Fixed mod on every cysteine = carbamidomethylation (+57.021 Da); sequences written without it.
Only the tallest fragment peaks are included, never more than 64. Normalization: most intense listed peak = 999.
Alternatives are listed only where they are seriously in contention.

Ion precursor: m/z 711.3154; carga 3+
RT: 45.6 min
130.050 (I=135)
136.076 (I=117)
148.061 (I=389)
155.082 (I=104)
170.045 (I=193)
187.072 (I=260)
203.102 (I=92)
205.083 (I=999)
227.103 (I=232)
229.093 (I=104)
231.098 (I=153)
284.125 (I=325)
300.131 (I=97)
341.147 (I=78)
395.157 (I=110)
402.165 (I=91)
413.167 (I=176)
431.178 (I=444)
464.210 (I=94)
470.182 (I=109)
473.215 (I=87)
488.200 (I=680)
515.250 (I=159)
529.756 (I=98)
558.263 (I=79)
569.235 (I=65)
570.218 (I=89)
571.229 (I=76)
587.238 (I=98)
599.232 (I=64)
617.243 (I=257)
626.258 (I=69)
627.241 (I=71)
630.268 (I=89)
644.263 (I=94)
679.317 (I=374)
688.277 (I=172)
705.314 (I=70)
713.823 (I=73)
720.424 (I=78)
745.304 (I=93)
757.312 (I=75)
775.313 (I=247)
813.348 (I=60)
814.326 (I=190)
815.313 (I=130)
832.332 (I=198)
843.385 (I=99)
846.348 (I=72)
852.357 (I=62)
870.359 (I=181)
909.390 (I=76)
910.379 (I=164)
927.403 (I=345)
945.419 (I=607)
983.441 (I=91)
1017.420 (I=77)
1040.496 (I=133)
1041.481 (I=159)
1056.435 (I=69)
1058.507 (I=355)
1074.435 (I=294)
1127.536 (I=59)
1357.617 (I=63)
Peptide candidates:
1) TEGNIDDSLIGGNASAEGPEGE, 99%
Modified residues: none
Chemical formula: C85H134N24O40
Calculated mass: 2130.9189 Da
Share of listed intensity explained: 76%
Taxon: Homo sapiens
Neutral mass: 2130.924 Da
Annotation: {"148.061": "y1", "205.083": "y2", "431.178": "y4", "488.200": "y5", "617.243": "y6", "688.277": "y7", "775.313": "y8", "846.348": "y9", "1017.420": "y11", "1074.435": "y12", "231.098": "b2", "402.165": "b4", "515.250": "b5", "630.268": "b6", "745.304": "b7", "832.332": "b8", "945.419": "b9", "1058.507": "b10", "1357.617": "b14", "130.050": "y1-H2O", "187.072": "y2-H2O", "413.167": "y4-H2O", "470.182": "y5-H2O", "599.232": "y6-H2O", "757.312": "y8-H2O", "1056.435": "y12-H2O", "814.326": "b8-H2O", "815.313": "b8-NH3", "927.403": "b9-H2O", "1040.496": "b10-H2O", "1041.481": "b10-NH3", "203.102": "a2", "705.314": "precursor-H2O^3", "155.082": "int. GP", "227.103": "int. PE", "229.093": "int. GGN", "284.125": "int. EGP", "300.131": "int. GGNA", "341.147": "int. GPEG"}

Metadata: The specimen is from Homo sapiens. Fragmentation type: HCD.